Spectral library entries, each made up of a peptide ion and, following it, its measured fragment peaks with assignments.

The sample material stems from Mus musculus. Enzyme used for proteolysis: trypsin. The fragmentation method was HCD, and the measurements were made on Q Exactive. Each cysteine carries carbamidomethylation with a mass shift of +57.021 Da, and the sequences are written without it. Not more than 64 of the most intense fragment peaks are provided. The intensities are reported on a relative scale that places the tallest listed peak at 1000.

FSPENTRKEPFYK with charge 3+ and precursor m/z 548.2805
* 120.073 18
* 120.081 737 imm F
* 129.103 214 y1-H2O
* 130.087 158 y1-NH3
* 134.994 21
* 136.076 84 imm Y
* 147.113 164 y1
* 148.061 27
* 159.092 29
* 162.092 167
* 173.130 24
* 175.119 56
* 199.108 28 int. PE-CO
* 203.121 25
* 205.083 27
* 207.114 425 a2
* 227.103 57 int. PE
* 231.117 142
* 235.108 150 b2
* 245.130 28 int. PF
* 249.099 28
* 276.167 18
* 310.177 83 y2
* 318.168 118
* 428.221 21
* 459.248 18
* 464.243 20
* 464.577 21
* 470.246 546 y11+++
* 484.227 130
* 491.234 58
* 499.258 19 y12+++
* 530.275 22
* 534.752 19
* 536.282 23
* 536.939 19
* 538.773 21
* 550.281 56
* 554.302 95 y4
* 580.294 20
* 591.817 96 y9++
* 617.819 29
* 631.816 112
* 640.822 102
* 647.826 18 y10-NH3++
* 649.320 17
* 656.338 130 y10++
* 667.323 26 b11++
* 689.855 19
* 695.859 57 y11-H2O++
* 696.360 59 y11-NH3++
* 704.867 1000 y11++
* 705.494 17
* 746.885 22
* 747.370 92
* 748.384 255 y12++
* 753.373 59
* 756.381 21
* 802.389 93
* 830.387 350
* 836.464 23
* 855.441 67
* 868.383 17
* 1099.549 23
Estimated confidence: confident, 99%

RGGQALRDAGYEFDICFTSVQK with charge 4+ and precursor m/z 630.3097
* 173.129 11
* 199.108 22
* 201.124 52
* 215.139 21
* 229.525 16
* 244.168 12
* 257.164 72 y2-H2O
* 258.145 50 y2-NH3
* 263.104 41 int. FD
* 270.146 40
* 275.171 51 y2
* 280.113 25 int. CF-CO
* 285.160 19
* 308.107 25 int. CF
* 318.145 10
* 374.241 11 y3
* 427.735 59 b8++
* 435.216 40 y7++
* 461.273 91 y4
* 463.253 20 b9++
* 491.761 76 b10++
* 495.276 22
* 530.797 10
* 559.299 54
* 562.321 124 y5
* 573.295 155 b11++
* 623.820 53
* 623.990 12
* 628.343 23
* 637.817 384 b12++
* 646.345 10
* 648.336 22
* 686.659 17 b18+++
* 694.317 11
* 694.641 11
* 697.353 20
* 697.854 22
* 700.367 28
* 709.390 177 y6
* 711.349 83 b13++
* 711.829 125
* 712.343 30
* 732.866 22
* 733.372 30
* 759.857 36 b14-H2O++
* 760.354 65 b14-NH3++
* 768.864 1000 b14++
* 804.356 36
* 808.892 18
* 824.409 21
* 825.409 145 b15++
* 842.479 19
* 852.401 24 y7-NH3
* 859.425 19
* 859.917 67
* 869.421 250 y7
* 891.422 20
* 905.421 57 b16++
* 978.959 11 b17++
* 982.509 36 b10
* 989.546 11
* 1015.520 20
* 1097.528 22 y9
Estimated confidence: confident, 99%

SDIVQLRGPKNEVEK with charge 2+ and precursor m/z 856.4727
* 129.103 374 y1-H2O
* 147.113 80 y1
* 226.156 338 int. PK
* 229.549 141
* 247.365 72
* 258.145 122 y2-H2O
* 276.158 104 y2
* 303.183 81
* 316.152 465 b3
* 372.262 839
* 415.223 87 b4
* 604.844 88 b11++
* 615.346 142
* 672.370 98
* 710.337 88
* 718.901 125 b13++
* 755.445 1000 y13++
* 783.421 376 b14++
* 791.447 100
* 792.428 441
* 842.910 91
* 847.469 549 precursor-H2O++
* 847.962 917 precursor-NH3++
* 900.483 158 y8
* 1022.588 125
* 1297.732 134 y11
* 1337.739 183 b12
* 1338.717 919
* 1339.696 374
* 1436.813 160
Estimated confidence: confident, 99%

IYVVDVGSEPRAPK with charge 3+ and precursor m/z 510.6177
* 110.072 206
* 112.076 103
* 120.081 425
* 129.103 305 y1-H2O
* 130.066 168
* 130.087 455 y1-NH3
* 136.076 759 imm Y
* 143.118 93
* 147.113 250 y1
* 157.098 150 int. VG
* 159.092 824
* 159.113 376
* 167.082 434
* 171.077 113
* 171.150 283 int. VV-CO
* 175.107 239
* 175.120 94
* 185.093 355
* 187.088 142
* 187.108 227 int. VD-CO
* 187.144 98
* 199.145 113 int. VV
* 203.104 158
* 215.103 94 int. VD
* 226.155 124 y2-H2O
* 233.096 314
* 235.145 157 int. YV-CO
* 242.114 130
* 244.166 1000 y2
* 249.160 738 a2
* 263.139 177 int. YV
* 277.155 408 b2
* 314.172 248 int. VVD
* 343.234 156
* 345.681 97
* 371.693 259
* 421.231 103 y8++
* 464.538 196
* 470.767 238 y9++
* 472.278 182
* 528.279 224 y10++
* 568.359 311 y5
* 569.748 109
* 573.325 492
* 577.815 306 y11++
* 601.213 174
* 608.992 99
* 613.259 109
* 627.347 458 y12++
* 641.240 114
* 644.373 100
* 663.785 127
* 690.359 138
* 708.881 144 y13++
* 731.402 99
* 738.273 274
* 759.403 522
* 784.428 117 y7
* 833.440 310 b8
* 837.343 190
* 841.455 519 y8
* 940.527 129 y9
* 968.382 250
* 1055.550 246 y10
Estimated confidence: confident, 99%

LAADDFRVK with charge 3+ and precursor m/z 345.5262
* 72.082 132 imm V
* 84.082 108 imm K-NH3
* 85.012 47
* 86.097 1000 imm L/I
* 86.101 18
* 86.103 17
* 88.040 13 imm D
* 96.900 17
* 103.022 113
* 104.053 32
* 110.072 14
* 115.087 268 int. AA-CO
* 120.081 58 imm F
* 129.103 74 y1-H2O
* 130.087 63 y1-NH3
* 134.993 25
* 141.066 77
* 143.082 178 int. AA
* 147.113 112 y1
* 150.059 32
* 157.134 199 a2
* 159.077 48 int. AD-CO
* 166.966 127
* 168.065 15
* 171.150 84
* 175.119 15
* 185.129 78 b2
* 185.165 62
* 186.169 88
* 187.072 67 int. AD
* 187.144 63
* 198.938 70
* 199.145 12
* 210.026 64
* 213.160 26
* 214.163 46
* 215.140 106
* 233.150 57
* 246.183 12 y2
* 258.109 30 int. AAD
* 260.197 32
* 268.046 14
* 275.179 125 y4++
* 284.957 15
* 287.151 25
* 302.099 35 int. ADD
* 304.178 12 int. FR
* 332.694 81 y5++
* 390.207 117 y6++
* 402.283 37 y3
* 421.256 29
* 425.191 11
* 425.725 269 y7++
* 452.241 11 y8-H2O++
* 461.245 158 y8++
* 490.311 47
* 549.352 191 y4
* 589.372 12
* 605.271 14
* 651.305 12
* 664.378 145 y5
* 761.391 13 y6-H2O
* 779.405 179 y6
* 850.440 36 y7
Estimated confidence: confident, 99%